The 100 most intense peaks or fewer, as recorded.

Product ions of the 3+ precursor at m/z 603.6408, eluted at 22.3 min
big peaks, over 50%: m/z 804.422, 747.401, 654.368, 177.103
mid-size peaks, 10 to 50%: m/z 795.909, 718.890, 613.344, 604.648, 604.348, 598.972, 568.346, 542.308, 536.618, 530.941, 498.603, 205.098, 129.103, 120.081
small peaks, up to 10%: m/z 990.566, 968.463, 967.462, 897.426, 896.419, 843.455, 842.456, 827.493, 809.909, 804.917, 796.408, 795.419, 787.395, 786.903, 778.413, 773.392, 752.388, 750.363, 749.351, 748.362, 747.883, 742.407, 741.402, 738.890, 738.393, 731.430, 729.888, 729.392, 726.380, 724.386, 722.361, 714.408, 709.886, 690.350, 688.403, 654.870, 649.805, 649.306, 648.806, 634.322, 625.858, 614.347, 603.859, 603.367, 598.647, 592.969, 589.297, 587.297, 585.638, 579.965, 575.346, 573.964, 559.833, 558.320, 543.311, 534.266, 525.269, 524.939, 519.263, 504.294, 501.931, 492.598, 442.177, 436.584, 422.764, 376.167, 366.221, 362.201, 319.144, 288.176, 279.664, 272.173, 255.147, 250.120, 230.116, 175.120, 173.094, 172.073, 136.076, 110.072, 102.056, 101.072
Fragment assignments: 175.120 [y1] | 272.173 [y2] | 542.308 [y5] | 613.344 [y6] | 741.402 [y7] | 842.456 [y8] | 634.322 [b5] | 749.351 [b6] | 896.419 [b7] | 967.462 [b8] | 255.147 [y2-NH3] | 250.120 [a2] | 101.072 [Q immonium] | 120.081 [F immonium] | 136.076 [Y immonium] | 543.311 [y5 isotope] | 614.347 [y6 isotope] | 742.407 [y7 isotope] | 843.455 [y8 isotope] | 897.426 [b7 isotope] | 968.463 [b8 isotope]
First choice: NYKDLDFATQAGNVPR
Reliability: very strong, 99%
Modifications: none | Precursor mass error: +8.4 ppm | Matched intensity: 16% | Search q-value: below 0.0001 | Protein match: Nucleotidyltransferase family protein (DEACI_1274, A0A8S0WWZ5) | Residues: 52-67 | Organism: Acididesulfobacillus acetoxydans | Observed mass: 1807.901 Da | Order not fixed by the main ion series: N1-L5, G12-V14

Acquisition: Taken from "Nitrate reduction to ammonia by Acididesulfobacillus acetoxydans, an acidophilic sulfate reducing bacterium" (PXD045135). Organism(s): Acididesulfobacillus acetoxydans. The sample: strain: DSM 29876; material: cells; medium: anoxic basal medium with glycerol and yeast extract; time: mid-exponential phase; treatment: sulfate as electron acceptor (20 mM sulfate). Peptides were generated by digestion with trypsin. Acquisition details: instrument Orbitrap Exploris 480, fragmentation HCD.